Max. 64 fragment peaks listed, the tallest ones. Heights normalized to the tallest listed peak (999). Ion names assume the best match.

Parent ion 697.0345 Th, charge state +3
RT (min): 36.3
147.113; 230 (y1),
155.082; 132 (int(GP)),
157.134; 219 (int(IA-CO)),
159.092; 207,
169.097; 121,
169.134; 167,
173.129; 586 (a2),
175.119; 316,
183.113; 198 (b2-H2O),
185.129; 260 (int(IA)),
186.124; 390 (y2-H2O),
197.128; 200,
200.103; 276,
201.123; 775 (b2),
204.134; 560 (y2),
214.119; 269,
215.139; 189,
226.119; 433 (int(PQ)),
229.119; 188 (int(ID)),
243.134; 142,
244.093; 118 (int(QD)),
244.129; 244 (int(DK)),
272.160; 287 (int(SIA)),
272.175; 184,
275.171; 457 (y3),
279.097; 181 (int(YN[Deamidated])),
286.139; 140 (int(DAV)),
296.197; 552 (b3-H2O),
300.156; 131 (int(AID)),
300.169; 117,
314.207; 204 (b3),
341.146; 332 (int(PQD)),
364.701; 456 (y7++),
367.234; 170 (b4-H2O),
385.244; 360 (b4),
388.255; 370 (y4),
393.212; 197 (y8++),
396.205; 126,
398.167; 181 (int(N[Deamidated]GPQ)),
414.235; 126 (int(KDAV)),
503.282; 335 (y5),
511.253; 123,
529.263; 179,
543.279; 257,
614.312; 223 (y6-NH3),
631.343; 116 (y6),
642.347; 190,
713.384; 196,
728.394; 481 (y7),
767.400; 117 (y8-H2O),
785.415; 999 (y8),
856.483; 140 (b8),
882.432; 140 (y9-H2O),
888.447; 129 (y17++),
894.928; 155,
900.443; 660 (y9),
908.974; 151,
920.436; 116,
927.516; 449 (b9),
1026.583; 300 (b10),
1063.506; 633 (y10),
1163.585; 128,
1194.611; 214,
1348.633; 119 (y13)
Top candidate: LSIAIDKDAVYN[Deamidated]GPQDLAGK
Certainty: 99%
Mods: deamidation on N12; Formula: C92H149N23O32; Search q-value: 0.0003; Taxon: Aliivibrio salmonicida; Neutral mass: 2088.082 Da; Order taken from the database: L1-S2, I5-K7

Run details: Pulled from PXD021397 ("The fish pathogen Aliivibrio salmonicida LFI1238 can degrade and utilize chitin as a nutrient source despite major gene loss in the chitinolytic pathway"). organism=Aliivibrio salmonicida LFI1238. Conditions of this sample: strain: LFI1238; medium: minimal medium with 1% beta-chitin as sole carbon source; time: mid-exponential phase. The proteins underwent trypsin digestion. Mass spectrometer Q Exactive, fragmentation HCD.